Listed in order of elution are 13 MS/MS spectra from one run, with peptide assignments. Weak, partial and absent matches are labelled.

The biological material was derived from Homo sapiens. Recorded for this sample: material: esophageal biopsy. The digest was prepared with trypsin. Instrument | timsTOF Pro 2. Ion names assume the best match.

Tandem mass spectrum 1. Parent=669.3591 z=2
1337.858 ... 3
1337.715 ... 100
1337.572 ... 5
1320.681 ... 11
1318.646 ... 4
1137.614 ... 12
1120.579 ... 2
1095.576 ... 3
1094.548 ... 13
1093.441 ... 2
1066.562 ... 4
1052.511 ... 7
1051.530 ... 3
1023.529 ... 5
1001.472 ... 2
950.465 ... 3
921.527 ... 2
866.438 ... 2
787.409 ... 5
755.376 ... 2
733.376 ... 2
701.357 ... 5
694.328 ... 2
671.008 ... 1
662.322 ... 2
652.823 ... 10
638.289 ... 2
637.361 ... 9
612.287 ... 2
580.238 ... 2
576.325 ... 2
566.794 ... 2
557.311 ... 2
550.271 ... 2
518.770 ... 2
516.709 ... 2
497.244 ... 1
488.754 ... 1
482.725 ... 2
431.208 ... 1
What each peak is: 1337.72 parent, 1094.55 b10, 1137.61 y10, 637.36 y6, 701.36 b6, 1023.53 b9, 1066.56 a10, 921.53 y8, 1120.58 y10-NH3
Candidates:
1. SISEQRPPQAPK	0.90
PTMs: none
Molecular formula: C57H96N18O19
Theoretical neutral mass: 1336.7099 Da

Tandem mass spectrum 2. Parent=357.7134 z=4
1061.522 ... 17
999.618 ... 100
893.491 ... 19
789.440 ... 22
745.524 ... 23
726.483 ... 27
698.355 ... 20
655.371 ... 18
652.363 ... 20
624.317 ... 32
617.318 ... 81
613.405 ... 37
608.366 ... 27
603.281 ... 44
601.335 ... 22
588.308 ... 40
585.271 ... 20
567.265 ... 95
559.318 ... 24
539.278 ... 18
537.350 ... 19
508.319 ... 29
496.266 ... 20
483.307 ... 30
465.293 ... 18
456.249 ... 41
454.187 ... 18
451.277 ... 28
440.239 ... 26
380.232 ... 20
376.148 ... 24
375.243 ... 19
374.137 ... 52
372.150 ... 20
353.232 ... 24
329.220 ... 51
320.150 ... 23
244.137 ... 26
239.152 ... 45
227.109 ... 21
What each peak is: 329.22 b3, 456.25 b8-NH3++, 613.41 y5, 726.48 y6
Candidates:
1. VKTPEM(+15.99)IIQKPK	0.90
PTMs: oxidation on M6
Molecular formula: C64H114N16O18S
Theoretical neutral mass: 1426.8218 Da

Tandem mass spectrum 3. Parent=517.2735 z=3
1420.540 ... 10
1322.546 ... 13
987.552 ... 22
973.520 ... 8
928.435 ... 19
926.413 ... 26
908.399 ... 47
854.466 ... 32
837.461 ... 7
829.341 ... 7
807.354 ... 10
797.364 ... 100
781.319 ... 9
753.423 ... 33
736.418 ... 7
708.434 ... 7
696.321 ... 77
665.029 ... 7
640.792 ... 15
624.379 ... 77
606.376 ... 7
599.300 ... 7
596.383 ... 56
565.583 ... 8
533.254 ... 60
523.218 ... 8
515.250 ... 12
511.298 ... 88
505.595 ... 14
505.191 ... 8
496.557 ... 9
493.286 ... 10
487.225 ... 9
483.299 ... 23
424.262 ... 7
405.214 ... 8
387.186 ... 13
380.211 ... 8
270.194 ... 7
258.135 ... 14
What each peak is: 797.36 y6, 511.30 b5, 696.32 y5, 624.38 b6, 533.25 y4, 596.38 a6, 908.40 y7-H2O, 753.42 b7, 854.47 b8, 926.41 y7, 483.30 a5, 640.79 y11++, 387.19 y3-NH3, 515.25 y4-H2O, 493.29 b5-H2O, 837.46 b8-NH3, 424.26 b4, 270.19 b2, 606.38 b6-H2O
Candidates:
1. LRPGSIETYEQEK	0.90
PTMs: none
Molecular formula: C67H108N18O24
Theoretical neutral mass: 1548.7784 Da

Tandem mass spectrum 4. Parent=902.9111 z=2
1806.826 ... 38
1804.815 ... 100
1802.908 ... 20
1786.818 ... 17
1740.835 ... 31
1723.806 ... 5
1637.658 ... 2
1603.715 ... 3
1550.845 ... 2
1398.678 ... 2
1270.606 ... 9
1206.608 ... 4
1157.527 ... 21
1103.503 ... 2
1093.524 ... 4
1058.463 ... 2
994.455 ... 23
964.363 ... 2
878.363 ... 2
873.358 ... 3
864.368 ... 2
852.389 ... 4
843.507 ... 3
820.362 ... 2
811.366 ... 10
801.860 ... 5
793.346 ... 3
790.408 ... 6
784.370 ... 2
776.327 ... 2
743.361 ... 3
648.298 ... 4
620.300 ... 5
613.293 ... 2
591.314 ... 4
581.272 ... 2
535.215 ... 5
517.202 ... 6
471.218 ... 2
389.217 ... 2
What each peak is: 1804.82 parent, 994.46 y9, 1157.53 y10, 811.37 b8, 1270.61 y11, 517.20 b6-H2O, 790.41 y7, 801.86 y15++, 535.22 b6, 852.39 y16++, 648.30 b7, 1206.61 y11-CH4SO, 1093.52 y10-CH4SO, 591.31 y5, 793.35 b8-H2O, 1398.68 y13, 389.22 y3, 471.22 b6-CH4SO
Candidates:
1. TTGM(+15.99)GAIYGM(+15.99)AQTTVDR	0.99
PTMs: oxidation on M4 and oxidation on M10
Molecular formula: C73H121N21O28S2
Theoretical neutral mass: 1803.8131 Da

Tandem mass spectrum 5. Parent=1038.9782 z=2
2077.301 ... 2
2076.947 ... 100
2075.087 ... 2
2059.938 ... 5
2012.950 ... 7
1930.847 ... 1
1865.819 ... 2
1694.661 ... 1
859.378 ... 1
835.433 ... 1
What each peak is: 2076.95 parent, 1930.85 b16
Candidates:
1. VLAVNQENEHLM(+15.99)EDYEK	0.60

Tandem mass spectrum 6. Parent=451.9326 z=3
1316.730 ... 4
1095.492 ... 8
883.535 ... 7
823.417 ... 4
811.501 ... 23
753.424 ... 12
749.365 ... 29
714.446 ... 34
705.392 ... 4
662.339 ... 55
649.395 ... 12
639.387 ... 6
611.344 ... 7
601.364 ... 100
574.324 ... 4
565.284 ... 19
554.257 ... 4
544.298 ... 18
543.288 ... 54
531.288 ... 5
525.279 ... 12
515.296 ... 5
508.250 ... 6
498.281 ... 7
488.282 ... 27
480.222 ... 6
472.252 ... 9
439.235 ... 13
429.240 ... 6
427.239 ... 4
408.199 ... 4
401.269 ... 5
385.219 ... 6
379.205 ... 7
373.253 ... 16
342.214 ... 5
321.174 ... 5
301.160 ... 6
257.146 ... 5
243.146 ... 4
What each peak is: 601.36 y5, 543.29 b6, 714.45 y6, 488.28 y4, 811.50 y7, 373.25 y3, 525.28 b6-H2O, 753.42 b8, 472.25 b5, 515.30 a6, 243.15 b2
Candidates:
1. NKTGAAPIIDVVR	0.99
PTMs: none
Molecular formula: C59H104N18O18
Theoretical neutral mass: 1352.7776 Da

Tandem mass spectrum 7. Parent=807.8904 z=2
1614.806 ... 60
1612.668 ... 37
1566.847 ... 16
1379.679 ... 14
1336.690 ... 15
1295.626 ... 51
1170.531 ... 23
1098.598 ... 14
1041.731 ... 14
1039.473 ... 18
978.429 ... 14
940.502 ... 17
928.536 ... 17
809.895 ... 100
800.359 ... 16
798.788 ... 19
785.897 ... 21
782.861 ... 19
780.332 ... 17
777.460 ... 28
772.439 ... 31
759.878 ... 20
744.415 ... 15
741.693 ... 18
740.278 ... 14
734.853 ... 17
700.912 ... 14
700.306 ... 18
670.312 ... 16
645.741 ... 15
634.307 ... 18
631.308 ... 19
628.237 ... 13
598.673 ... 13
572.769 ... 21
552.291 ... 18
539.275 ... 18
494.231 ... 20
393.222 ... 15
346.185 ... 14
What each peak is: 1295.63 y12, 494.23 y4
Candidates:
1. YGVQVM(+15.99)GSGLLAEM(+15.99)K	0.60

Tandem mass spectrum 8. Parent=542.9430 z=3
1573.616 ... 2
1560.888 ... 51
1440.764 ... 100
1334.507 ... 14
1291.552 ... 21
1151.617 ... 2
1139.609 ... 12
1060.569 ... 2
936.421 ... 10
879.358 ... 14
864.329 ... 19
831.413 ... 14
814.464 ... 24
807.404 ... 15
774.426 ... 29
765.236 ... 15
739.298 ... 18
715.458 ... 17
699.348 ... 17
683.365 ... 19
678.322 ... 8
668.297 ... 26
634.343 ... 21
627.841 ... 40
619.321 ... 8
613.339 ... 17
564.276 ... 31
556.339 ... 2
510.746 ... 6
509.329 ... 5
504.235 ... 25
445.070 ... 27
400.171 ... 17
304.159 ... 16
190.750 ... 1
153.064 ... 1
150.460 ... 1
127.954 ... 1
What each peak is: 1440.76 y12, 627.84 y11++, 504.24 y4, 699.35 b6, 304.16 y2, 831.41 y7, 619.32 y11-NH3++
Candidates:
1. DAWGRLPVDLAEER	0.90
PTMs: none
Molecular formula: C71H111N21O23
Theoretical neutral mass: 1625.8162 Da

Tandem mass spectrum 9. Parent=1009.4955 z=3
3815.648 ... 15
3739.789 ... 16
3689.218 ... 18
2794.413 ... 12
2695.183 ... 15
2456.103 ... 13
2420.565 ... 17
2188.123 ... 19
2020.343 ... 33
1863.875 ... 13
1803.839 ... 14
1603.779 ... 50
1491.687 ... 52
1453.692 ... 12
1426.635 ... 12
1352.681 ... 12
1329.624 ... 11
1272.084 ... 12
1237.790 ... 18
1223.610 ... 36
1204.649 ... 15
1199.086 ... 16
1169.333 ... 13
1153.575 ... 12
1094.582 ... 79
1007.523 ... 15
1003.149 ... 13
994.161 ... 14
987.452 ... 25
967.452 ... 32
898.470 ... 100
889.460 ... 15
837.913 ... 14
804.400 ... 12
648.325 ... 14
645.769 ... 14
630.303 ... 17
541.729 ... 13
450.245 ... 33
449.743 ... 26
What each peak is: 898.47 y8, 1094.58 y10, 1603.78 b15, 1223.61 y11, 449.74 y8++, 630.30 b7, 1199.09 y21++, 889.46 y16++, 1803.84 b17, 1352.68 y12
Candidates:
1. LLGSDGSPLM(+15.99)DM(+15.99)LQLAEEPVPQAGQELR	0.90
PTMs: oxidation on M10 and oxidation on M12
Molecular formula: C128H212N34O46S2
Theoretical neutral mass: 3025.4736 Da

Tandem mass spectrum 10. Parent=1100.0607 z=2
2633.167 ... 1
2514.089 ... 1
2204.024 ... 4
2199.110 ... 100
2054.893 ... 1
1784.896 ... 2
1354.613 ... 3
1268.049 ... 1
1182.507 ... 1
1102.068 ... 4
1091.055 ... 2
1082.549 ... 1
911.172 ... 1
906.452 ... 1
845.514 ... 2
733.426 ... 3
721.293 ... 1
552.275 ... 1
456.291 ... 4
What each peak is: 2199.11 parent, 1354.61 y12, 845.51 b7, 1091.06 parent-H2O++, 721.29 y6
Candidates:
1. KLVDYILGTYQAIDEDTNK	0.60

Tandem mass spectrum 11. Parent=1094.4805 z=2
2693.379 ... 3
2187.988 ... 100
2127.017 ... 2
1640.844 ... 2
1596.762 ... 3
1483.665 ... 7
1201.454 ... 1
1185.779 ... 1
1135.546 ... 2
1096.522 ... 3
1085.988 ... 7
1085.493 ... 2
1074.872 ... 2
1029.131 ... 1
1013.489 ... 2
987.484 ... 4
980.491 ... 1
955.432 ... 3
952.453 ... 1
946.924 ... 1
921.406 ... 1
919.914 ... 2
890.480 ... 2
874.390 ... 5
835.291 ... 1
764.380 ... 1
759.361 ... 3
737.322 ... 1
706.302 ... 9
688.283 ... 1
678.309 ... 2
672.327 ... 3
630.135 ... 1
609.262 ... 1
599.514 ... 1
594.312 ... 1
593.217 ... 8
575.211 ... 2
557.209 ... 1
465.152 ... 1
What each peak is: 706.30 b7, 593.22 b6, 874.39 y7, 672.33 y5, 955.43 y17++, 759.36 y6, 575.21 b6-H2O, 919.91 y16++, 678.31 a7, 946.92 y17-NH3++
Candidates:
1. DYADGAISM(+15.99)NFLDSYFSQK	0.90
PTMs: oxidation on M9
Molecular formula: C97H138N22O34S
Theoretical neutral mass: 2186.9467 Da

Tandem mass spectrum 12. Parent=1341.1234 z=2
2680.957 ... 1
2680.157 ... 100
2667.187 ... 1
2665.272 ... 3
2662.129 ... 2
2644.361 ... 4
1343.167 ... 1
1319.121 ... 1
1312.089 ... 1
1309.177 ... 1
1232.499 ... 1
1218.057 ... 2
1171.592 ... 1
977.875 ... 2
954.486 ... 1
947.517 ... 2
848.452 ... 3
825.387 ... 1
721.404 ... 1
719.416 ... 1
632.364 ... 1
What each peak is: 848.45 y8, 1218.06 y23++, 947.52 y9, 825.39 b7-H2O, 719.42 y7, 632.36 y6
Candidates:
1. VFYTFQGGDDGDGDFIVESTSGIVR	0.60

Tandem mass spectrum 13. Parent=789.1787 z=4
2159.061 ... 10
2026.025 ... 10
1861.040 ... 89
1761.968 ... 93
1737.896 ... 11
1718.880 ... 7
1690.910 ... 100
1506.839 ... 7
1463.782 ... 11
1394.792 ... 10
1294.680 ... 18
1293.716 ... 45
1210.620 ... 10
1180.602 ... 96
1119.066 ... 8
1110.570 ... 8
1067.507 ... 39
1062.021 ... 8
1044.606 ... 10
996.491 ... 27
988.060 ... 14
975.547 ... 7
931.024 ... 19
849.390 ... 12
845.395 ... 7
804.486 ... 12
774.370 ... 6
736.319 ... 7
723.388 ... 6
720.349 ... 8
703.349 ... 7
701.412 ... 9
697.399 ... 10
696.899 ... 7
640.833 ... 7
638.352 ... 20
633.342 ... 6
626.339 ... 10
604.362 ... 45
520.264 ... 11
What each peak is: 1690.91 y17, 1180.60 b11, 1761.97 y18, 1861.04 y19, 604.36 y6, 1067.51 b10, 996.49 b9, 638.35 y13++, 931.02 y19++, 804.49 y8, 1463.78 b14, 1210.62 b24-NH3++, 1110.57 b22-NH3++, 1119.07 b22++, 723.39 b14-H2O++, 633.34 b6
Candidates:
1. DGHLPISEFALLVAGETKPSSSLSIGSIISK	0.90
PTMs: none
Molecular formula: C141H233N35O46
Theoretical neutral mass: 3152.6969 Da